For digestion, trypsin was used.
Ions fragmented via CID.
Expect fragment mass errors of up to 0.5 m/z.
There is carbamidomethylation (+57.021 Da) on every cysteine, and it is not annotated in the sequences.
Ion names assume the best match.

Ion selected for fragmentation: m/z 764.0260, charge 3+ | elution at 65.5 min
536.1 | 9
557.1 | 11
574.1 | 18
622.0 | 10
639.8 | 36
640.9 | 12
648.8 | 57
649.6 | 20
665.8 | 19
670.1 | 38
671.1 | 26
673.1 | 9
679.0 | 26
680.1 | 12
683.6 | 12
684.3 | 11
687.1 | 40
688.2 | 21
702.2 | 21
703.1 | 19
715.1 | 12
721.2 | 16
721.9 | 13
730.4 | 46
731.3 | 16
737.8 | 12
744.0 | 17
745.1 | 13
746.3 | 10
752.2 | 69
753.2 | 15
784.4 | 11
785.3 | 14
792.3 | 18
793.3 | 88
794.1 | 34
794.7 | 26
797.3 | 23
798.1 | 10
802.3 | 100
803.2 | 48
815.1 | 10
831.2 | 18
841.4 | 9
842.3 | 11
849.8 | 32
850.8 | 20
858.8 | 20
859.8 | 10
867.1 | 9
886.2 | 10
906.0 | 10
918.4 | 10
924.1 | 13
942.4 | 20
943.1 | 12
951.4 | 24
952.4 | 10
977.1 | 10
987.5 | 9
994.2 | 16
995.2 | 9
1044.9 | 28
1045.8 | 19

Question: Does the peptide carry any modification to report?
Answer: No modification to report.

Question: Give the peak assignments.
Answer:
| m/z | ion |
|---|---|
| 648.8 | y13++ |
| 730.4 | y14++ +Y |
| 802.3 | y16++ +GS |
| 858.8 | y17++ +L |
| 951.4 | y19++ +NA |

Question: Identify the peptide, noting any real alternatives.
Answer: GAFINALGSYPQFGTSGSSDDAK
Assignment confidence: 99%

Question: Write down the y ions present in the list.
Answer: y13, y14, y16, y17 and y19.

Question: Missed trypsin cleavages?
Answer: Missed cleavages: none.

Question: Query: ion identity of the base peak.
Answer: m/z 802.3 corresponds to y16++, i.e. the last 16 residues (GSYPQFGTSGSSDDAK), charge 2+.